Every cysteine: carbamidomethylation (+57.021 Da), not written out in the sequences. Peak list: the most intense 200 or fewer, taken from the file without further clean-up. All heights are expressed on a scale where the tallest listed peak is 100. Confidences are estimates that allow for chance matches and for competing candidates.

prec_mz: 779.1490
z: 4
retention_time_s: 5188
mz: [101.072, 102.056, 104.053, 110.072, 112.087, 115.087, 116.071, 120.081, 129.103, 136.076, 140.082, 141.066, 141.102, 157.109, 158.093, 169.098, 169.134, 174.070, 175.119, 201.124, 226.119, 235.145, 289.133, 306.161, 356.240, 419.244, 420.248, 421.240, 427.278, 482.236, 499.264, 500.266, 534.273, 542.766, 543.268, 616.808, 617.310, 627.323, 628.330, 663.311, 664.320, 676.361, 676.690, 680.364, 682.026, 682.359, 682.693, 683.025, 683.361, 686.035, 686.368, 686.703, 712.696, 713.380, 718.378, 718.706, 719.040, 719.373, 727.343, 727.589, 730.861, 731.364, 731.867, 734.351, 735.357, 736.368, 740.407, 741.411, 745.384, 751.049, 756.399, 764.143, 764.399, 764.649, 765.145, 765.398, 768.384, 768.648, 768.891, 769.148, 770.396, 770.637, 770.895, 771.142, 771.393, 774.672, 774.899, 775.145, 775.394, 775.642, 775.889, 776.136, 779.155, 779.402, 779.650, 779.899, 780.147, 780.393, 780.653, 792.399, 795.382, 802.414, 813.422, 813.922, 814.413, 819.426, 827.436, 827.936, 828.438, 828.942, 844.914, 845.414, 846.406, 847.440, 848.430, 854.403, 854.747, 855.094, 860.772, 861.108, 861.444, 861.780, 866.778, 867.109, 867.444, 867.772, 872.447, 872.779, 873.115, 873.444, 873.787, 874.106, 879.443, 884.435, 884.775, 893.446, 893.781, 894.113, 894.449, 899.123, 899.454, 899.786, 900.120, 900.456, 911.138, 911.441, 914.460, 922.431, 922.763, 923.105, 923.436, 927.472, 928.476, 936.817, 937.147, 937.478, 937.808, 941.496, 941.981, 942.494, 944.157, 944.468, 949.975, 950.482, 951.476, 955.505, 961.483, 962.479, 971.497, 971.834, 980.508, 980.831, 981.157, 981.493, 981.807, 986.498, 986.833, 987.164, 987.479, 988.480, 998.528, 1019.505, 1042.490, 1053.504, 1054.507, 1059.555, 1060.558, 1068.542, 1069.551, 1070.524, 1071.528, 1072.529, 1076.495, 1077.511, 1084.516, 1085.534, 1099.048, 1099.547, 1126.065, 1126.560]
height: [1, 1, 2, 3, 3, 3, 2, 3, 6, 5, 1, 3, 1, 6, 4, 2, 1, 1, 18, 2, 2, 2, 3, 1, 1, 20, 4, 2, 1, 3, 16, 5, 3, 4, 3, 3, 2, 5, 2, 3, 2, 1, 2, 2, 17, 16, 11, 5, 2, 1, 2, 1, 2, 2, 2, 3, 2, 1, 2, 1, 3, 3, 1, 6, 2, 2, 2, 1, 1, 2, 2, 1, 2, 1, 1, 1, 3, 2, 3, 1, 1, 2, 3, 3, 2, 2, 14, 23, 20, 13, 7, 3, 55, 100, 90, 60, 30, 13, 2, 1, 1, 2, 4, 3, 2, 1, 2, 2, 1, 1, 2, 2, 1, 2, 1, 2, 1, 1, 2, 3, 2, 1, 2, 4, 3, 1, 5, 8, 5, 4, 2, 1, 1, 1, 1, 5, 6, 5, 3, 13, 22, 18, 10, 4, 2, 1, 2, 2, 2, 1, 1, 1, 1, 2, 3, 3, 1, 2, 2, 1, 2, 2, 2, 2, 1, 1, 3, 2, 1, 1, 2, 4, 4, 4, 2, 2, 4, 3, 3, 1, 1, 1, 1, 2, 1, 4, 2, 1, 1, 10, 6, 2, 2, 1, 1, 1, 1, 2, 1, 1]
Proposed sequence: RQVDQLTNDKARVEVERDNLAEDIMR (confidence 99%)
Molecular formula: C127H217N43O46S
Share of listed intensity explained: 73%
From protein: Vimentin (VIM, P08670)
Protein positions: 159-184
Order not fixed by the main ion series: Q2-D4, T7-N8, K10-R12, V15-E16
Assigned peaks:
- 779.402: parent⁴⁺ isotope
- 779.650: parent⁴⁺ 2nd isotope
- 779.899: parent⁴⁺ 3rd isotope
- 779.155: parent⁴⁺
- 775.145: parent-NH3⁴⁺ isotope
- 899.454: b23³⁺ isotope
- 775.394: parent-NH3⁴⁺ 2nd isotope
- 419.244: y3
- 175.119: y1
- 899.786: b23³⁺ 2nd isotope
- 682.026: y17³⁺
- 499.264: b4
- 682.359: y17³⁺ isotope
- 774.899: parent-NH3⁴⁺
- 775.642: parent-NH3⁴⁺ 3rd isotope
- 899.123: b23³⁺
- 682.693: y17³⁺ 2nd isotope
- 900.120: b23³⁺ 3rd isotope
- 1070.524: b9
- 872.779: y22³⁺ isotope
- 157.109: y1-H2O
- 734.351: y6
- 1071.528: b9 isotope
- 683.025: y17³⁺ 3rd isotope
- 873.115: y22³⁺ 2nd isotope
- 627.323: b5
- 500.266: b4 isotope
- 872.447: y22³⁺
- 986.833: y25³⁺ isotope
- 420.248: y3 isotope
- 873.444: y22³⁺ 3rd isotope
- 158.093: y1-NH3
- 112.087: imm(R-NH3)
- 534.273: y4
- 663.311: y5
- 961.483: y8
- 730.861: y12²⁺
- 616.808: y10²⁺
- 482.236: b4-NH3
- 718.706: b18³⁺ isotope
- 861.108: b22³⁺ isotope
- 937.147: b24³⁺ isotope
- 987.164: y25³⁺ 2nd isotope
- 289.133: y2-NH3
- 731.364: y12²⁺ isotope
- 937.478: b24³⁺ 2nd isotope
- 735.357: y6 isotope
- 980.508: b25³⁺
- 844.914: y14²⁺
- 1072.529: b9 2nd isotope
- 1053.504: b9-NH3
- 740.407: b6
- 827.936: b14²⁺ isotope
- 845.414: y14²⁺ isotope
- 941.496: b16²⁺
- 962.479: y8 isotope
- 617.310: y10²⁺ isotope
- 713.380: b12²⁺
- 847.440: y7
- 827.436: b14²⁺
- 718.378: b18³⁺
- 104.053: imm(M)
- 860.772: b22³⁺
- 944.468: y8-NH3
- 861.444: b22³⁺ 2nd isotope
- 936.817: b24³⁺
- 949.975: y16-NH3²⁺
- 719.040: b18³⁺ 2nd isotope
- 628.330: b5 isotope
- 986.498: y25³⁺
- 756.399: b19³⁺
- 950.482: y16-NH3²⁺ isotope
- 1076.495: y9
- 914.460: y15-NH3²⁺
- 664.320: y5 isotope
- 955.505: b8
- 101.072: imm(Q)
- 731.867: y12²⁺ 2nd isotope
- 306.161: y2
- 937.808: b24³⁺ 3rd isotope
- 861.780: b22³⁺ 3rd isotope
- 741.411: b6 isotope
- 719.373: b18³⁺ 3rd isotope
- 828.438: b14²⁺ 2nd isotope
- 1068.542: b18-NH3²⁺
- 102.056: imm(E)
- 828.942: b14²⁺ 3rd isotope
- 1054.507: b9-NH3 isotope
- 356.240: a3
- 795.382: y13²⁺

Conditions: Organism(s): Homo sapiens. Conditions of this sample: material: peripheral blood mononuclear cells; treatment: inflammatory stimulation plus dexamethasone; extract: nuclear proteins; method: Q Exactive LC-MS/MS. Digestion of the proteins employed trypsin. The method of fragmentation was HCD.